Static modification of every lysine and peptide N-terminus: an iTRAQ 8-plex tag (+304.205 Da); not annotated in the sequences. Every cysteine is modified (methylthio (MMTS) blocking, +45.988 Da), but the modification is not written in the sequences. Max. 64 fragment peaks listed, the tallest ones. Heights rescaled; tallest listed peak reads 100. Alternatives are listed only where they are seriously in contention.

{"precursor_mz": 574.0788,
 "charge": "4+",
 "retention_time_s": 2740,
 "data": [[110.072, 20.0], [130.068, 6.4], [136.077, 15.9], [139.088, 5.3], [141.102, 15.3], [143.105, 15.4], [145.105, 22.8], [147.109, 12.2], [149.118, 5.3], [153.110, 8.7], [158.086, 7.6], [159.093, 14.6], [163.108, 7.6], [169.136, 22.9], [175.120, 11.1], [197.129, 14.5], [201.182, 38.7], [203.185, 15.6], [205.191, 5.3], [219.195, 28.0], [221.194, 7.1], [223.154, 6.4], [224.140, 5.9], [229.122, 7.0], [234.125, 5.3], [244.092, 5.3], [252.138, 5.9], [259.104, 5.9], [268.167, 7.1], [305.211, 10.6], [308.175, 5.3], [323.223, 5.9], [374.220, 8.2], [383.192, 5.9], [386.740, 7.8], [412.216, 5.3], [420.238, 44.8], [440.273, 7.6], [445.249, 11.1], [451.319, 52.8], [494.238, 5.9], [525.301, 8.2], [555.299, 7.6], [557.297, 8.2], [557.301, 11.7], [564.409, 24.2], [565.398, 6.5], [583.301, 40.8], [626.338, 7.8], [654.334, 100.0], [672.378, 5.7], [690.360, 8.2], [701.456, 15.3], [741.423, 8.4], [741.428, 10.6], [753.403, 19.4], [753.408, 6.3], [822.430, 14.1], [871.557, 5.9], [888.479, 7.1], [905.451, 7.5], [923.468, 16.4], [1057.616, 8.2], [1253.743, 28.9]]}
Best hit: DYAVSTVPVADGLHLK
Estimated probability: 99%
Modifications: only the fixed ones
Formula: C90[13C]14H169N25[15N]2O30
Error: -3.4 ppm
Intensity explained: 50%
Bond coverage: 10 of 15
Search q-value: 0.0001
Taxon: Homo sapiens
Residues the ladder does not order: S5-V7, P8-V9, A10-D11, G12-L13
Peak labels: 110.07 -> imm. H; 136.08 -> imm. Y; 197.13 -> internal-VP; 244.09 -> internal-ADG; 305.21 -> cleaved tag; 383.19 -> internal-PVAD; 420.24 -> b1; 451.32 -> y1; 555.30 -> a2; 564.41 -> y2; 583.30 -> b2; 626.34 -> a3; 654.33 -> b3; 701.46 -> y3; 753.41 -> b4; 822.43 -> b5-H2O; 871.56 -> y5; 923.47 -> b6-H2O; 1057.62 -> y7; 1253.74 -> y9

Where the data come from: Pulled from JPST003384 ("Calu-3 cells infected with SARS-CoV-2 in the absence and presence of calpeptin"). Source organism: Homo sapiens. Sample details: strain: Calu-3; material: cells. Proteolysis: trypsin. MS/MS acquired on TripleTOF 5600.